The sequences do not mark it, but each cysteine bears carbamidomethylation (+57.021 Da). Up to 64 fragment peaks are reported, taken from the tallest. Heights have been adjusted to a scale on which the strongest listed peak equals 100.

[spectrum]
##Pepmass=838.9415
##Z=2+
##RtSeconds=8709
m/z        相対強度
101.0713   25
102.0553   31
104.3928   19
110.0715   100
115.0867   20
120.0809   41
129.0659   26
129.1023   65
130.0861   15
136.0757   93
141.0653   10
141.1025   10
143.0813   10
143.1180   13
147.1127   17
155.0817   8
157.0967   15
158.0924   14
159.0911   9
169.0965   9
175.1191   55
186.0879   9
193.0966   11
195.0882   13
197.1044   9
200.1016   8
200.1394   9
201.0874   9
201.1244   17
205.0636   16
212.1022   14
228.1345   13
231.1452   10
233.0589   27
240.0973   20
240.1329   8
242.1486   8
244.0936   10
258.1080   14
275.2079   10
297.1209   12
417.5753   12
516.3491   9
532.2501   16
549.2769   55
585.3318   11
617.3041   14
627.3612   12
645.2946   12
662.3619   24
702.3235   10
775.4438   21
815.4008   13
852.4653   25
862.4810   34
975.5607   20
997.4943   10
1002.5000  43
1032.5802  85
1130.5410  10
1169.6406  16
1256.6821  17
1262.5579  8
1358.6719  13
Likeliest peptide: VGYTSHGLSILPNYR [confident, 99%]
Mods: none
Chemical formula: C76H117N21O22
Calculated monoisotopic mass: 1675.8682 Da
Precursor error: +0.1 ppm
Protein: Malate/L-lactate dehydrogenase (L490_4348, A0ABR4RLL8)
Location: 39-53
Protein's organism: Bordetella bronchiseptica
Neutral mass: 1675.868 Da
Order not shown by the fragments: V1-G2, Y3-T4, P12-Y14
Fragment annotation: 110.0715 = immonium H; 129.1023 = a2; 136.0757 = immonium Y; 157.0967 = b2; 158.0924 = y1-NH3; 175.1191 = y1; 195.0882 = HG internal; 201.1244 = LS internal; 212.1022 = PN internal; 532.2501 = y4-NH3; 549.2769 = y4; 585.3318 = y10^2; 617.3041 = a6; 645.2946 = b6; 662.3619 = y5; 702.3235 = b7; 775.4438 = y6; 815.4008 = b8; 862.4810 = y7; 975.5607 = y8; 1032.5802 = y9; 1169.6406 = y10; 1256.6821 = y11

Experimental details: In terms of species, the sample is from Bordetella bronchiseptica. The sample: material: cells; medium: Stainer-Scholte medium. Protease used: trypsin. For these measurements the instrument was Q Exactive.